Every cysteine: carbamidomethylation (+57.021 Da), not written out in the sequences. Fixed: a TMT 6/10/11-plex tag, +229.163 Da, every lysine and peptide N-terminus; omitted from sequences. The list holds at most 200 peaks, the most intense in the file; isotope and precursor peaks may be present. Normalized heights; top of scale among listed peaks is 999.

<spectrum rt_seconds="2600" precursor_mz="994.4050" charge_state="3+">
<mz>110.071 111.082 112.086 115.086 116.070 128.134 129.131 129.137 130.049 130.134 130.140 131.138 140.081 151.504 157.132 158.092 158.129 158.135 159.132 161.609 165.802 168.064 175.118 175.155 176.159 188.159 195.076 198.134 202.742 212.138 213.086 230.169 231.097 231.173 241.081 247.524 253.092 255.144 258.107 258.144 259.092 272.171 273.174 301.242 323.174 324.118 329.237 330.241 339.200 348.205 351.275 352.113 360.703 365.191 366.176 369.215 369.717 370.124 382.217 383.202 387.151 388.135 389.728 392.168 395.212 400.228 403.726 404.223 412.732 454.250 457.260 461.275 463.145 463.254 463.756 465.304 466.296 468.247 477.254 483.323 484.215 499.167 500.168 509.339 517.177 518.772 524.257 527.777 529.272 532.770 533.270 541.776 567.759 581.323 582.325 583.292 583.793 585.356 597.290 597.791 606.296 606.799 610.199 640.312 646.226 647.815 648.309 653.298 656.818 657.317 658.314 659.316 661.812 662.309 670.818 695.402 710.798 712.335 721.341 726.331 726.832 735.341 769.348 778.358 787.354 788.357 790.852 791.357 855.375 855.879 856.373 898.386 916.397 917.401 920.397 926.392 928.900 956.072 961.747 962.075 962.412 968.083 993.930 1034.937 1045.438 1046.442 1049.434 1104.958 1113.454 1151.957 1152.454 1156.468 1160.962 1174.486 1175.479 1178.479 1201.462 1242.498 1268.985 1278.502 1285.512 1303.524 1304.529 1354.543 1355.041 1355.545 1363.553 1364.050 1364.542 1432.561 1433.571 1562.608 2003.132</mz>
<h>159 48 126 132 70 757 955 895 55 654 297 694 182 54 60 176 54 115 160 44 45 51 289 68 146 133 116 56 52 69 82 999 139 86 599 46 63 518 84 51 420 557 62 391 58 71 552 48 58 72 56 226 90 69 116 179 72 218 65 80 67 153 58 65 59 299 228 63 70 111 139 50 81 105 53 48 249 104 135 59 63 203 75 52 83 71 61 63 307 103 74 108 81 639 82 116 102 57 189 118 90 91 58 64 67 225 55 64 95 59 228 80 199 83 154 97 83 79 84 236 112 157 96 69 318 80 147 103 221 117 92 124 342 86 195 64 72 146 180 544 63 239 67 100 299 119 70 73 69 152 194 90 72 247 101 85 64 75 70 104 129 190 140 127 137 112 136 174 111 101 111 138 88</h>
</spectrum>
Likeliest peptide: VHDRS[+79.9663]EEEEEEEEEEEEEQPR (99%)
Mods: phosphorylation on S5 | Molecular formula: C113[13C]4H179N31[15N]O57P | Mass error: -0.1 ppm | Matched intensity: 68% | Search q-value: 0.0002 | Taxon: Homo sapiens
Interpreted peaks:
230.169  whole tag
129.131  reporter
129.137  reporter
128.134  reporter
131.138  reporter
130.134  reporter
581.323  b3+
241.081  internal EE-H2O
272.171  y2+
329.237  b1+
962.075  p-H3PO4+++ M+1
255.144  y2-NH3+
259.092  internal EE
301.242  a1+
916.397  y7+
787.354  y6+
529.272  y4+
1045.438  y8+
400.228  y3+
130.140  reporter
175.118  y1+
466.296  b2+
1174.486  y9+
726.331  b10-H3PO4++
403.726  b5-H3PO4++
658.314  y5+
855.375  b12-H3PO4++
370.124  internal EEE-H2O
661.812  b9-H3PO4++
1152.454  y18-H3PO4++ M+1
1303.524  y10+
597.290  b8-H3PO4++
961.747  p-H3PO4+++
369.215  b4++
158.092  y1-NH3+
110.071  imm H
388.135  internal EEE
1151.957  y18-H3PO4++
790.852  b11-H3PO4++
1304.529  y10+ M+1
231.097  internal EE-CO
1285.512  y10-H2O+
112.086  imm R-NH3
898.386  y7-H2O+
1046.442  y8+ M+1
597.791  b8-H3PO4++ M+1
855.879  b12-H3PO4++ M+1
726.832  b10-H3PO4++ M+1
1433.571  y11+ M+1
468.247  b6-H3PO4++
791.357  b11-H3PO4++ M+1
532.770  b7-H3PO4++
1432.561  y11+
769.348  y6-H2O+
856.373  b12-H3PO4++ M+2
1156.468  y9-H2O+
360.703  b4-NH3++
231.173  whole tag M+1
917.401  y7+ M+1
258.107  internal EQ
517.177  internal EEEE
662.309  b9-H3PO4++ M+1
710.798  b9++
582.325  b3+ M+1
659.316  y5+ M+1
383.202  y3-NH3+
788.357  y6+ M+1
1242.498  b18-H3PO4++
533.270  b7-H3PO4++ M+1
369.717  b4++ M+1
1113.454  b16-H3PO4++
387.151  internal EEQ
382.217  y3-H2O+
962.412  p-H3PO4+++ M+2
253.092  internal HD
273.174  y2+ M+1
330.241  b1+ M+1

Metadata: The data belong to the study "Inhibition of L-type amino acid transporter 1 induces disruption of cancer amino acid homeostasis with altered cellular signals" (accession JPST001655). Organism: Homo sapiens. Recorded for this sample: material: biliary tract cancer cells; strain: KKU-100; time: 30 min; extract: Fe(III)-IMAC phosphopeptide enrichment. The peptides result from digestion with trypsin. Source instrument: Q Exactive.